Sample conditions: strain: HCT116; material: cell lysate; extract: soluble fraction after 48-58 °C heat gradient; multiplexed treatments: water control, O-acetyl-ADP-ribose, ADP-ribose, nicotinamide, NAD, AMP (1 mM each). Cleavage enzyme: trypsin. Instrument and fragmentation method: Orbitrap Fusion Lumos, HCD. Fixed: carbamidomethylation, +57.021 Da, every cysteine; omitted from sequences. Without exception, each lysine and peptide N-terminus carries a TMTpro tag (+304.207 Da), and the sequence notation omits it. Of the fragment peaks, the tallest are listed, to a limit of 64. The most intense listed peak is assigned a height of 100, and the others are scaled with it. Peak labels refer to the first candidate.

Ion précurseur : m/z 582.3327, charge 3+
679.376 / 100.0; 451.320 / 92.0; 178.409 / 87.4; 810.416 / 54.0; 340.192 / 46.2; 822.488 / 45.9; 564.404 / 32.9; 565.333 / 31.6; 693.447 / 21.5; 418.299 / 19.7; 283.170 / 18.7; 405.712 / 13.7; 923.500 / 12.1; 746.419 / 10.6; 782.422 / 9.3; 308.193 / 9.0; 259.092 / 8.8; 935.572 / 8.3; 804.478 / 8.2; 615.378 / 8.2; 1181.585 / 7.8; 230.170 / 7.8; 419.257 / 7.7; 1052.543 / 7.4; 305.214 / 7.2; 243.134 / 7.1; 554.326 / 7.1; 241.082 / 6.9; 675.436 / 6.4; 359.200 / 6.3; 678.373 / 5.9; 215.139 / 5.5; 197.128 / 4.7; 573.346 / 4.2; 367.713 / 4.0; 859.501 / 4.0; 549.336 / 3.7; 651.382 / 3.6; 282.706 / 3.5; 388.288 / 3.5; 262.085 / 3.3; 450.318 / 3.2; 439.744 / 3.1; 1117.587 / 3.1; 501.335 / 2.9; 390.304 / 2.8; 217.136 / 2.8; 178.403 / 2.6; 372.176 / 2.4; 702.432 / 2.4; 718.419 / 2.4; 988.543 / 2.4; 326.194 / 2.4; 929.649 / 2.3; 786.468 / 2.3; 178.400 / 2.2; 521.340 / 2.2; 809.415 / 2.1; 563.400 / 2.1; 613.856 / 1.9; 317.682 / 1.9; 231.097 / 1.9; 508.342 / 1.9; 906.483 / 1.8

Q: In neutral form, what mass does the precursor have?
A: The neutral mass is 1743.976 Da, from (m/z − 1.00728) × 3.

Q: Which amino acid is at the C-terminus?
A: Lysine, symbol K.

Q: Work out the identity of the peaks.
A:
y1 +K	451.320
y2 +I	564.404
y2++	282.706
y3 +E	693.447
y4 +E	822.488
y5 +I	935.572
b1 +I	418.299
b2 +M(ox)	565.333
b3 +N	679.376
b4 +M	810.416
b5 +I	923.500
b6 +E	1052.543
b7 +E	1181.585
y3-H2O	675.436
y4-H2O	804.478
b2-CH4SO	501.335
b3-CH4SO	615.378
b4-CH4SO	746.419
b5-CH4SO	859.501
b6-CH4SO	988.543
b7-CH4SO	1117.587
a1	390.304
a3	651.382
a4	782.422
int. IE-CO	215.139
int. EE-CO	231.097
int. EE-H2O	241.082
int. IE	243.134
int. EE	259.092
int. M(ox)N	262.085
int. IEE	372.176
intact tag	305.214

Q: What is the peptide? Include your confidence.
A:
1. IM(ox)NMIEEIK	firm, 99%

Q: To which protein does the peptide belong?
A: BAR/IMD domain-containing adapter protein 2-like 1 (BAIAP2L1, Q9UHR4), residues 239 to 247.

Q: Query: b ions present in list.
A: b1, b2, b3, b4, b5, b6 and b7.

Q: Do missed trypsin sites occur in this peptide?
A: Zero missed sites.

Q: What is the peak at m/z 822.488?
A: m/z 822.488 = y4; the last 4 residues (EEIK), charge 1+.